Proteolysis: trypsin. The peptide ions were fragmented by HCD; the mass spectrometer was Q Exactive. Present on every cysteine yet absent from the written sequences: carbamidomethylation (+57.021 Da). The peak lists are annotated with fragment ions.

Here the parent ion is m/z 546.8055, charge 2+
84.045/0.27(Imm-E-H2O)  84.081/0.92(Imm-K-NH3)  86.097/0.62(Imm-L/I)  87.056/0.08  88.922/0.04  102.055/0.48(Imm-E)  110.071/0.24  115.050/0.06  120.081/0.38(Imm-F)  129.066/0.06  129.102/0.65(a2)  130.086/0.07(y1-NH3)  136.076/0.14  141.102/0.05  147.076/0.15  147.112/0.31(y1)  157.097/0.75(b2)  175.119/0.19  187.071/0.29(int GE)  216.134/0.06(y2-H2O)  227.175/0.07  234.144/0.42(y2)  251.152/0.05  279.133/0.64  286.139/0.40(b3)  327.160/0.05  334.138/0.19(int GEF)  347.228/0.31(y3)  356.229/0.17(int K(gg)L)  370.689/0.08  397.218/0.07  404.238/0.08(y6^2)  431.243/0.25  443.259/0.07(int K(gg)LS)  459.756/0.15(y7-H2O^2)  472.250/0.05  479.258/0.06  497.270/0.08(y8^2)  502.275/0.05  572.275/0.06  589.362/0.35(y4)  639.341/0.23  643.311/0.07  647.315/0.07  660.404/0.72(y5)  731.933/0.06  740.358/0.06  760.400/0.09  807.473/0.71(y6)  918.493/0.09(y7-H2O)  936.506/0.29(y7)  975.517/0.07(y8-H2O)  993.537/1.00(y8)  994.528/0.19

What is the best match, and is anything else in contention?
  VGEFAK(gg)LSK, near certain, 99%

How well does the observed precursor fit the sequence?
Calc. m/z 546.8060, error -1.0 ppm.

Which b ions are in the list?
b2 and b3.

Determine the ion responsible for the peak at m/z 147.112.
Peak at m/z 147.112, assigned y1: the last residue (K), charge 1+.